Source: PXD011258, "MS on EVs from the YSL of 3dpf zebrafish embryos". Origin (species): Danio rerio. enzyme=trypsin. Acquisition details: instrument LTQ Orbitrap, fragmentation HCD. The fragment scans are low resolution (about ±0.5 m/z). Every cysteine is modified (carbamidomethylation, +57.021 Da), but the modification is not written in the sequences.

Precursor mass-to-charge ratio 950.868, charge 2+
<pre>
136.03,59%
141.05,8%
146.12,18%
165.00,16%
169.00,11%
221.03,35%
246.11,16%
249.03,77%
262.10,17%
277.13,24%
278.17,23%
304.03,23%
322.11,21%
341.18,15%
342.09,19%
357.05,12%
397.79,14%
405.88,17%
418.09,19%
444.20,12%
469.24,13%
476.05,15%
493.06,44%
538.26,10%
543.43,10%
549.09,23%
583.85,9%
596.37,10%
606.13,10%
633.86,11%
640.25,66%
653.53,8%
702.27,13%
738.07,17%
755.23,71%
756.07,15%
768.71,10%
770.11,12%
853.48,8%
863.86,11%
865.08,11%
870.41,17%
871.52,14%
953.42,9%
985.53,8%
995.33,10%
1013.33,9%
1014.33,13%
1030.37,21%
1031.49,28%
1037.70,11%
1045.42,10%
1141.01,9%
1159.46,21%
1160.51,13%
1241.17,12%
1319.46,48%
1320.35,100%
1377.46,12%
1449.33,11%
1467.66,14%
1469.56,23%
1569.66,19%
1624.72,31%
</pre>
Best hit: IYGTFCECDDFSCAR, 0.99
Modified residues: only the fixed ones
Monoisotopic mass: 1899.7226 Da
Intensity explained: 43%
Backbone bonds with an ion: 9 of 14
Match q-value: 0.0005
Protein match: Integrin beta (itgb5, Q1MSX8)
Stretches of unproven order: I1-Y2, G3-F5, S12-C13, A14-R15
Fragment assignments:
Y immonium	136.03
y2	246.11
a2	249.03
b2	277.13
y4	493.06
y5	640.25
y6	755.23
y6 isotope	756.07
b7-18 or y7-17	853.48
y7	870.41
b8-18 or y8-17	1013.33
y8	1030.37
b8	1031.49
y9	1159.46
y9 isotope	1160.51
y10	1319.46
y13	1624.72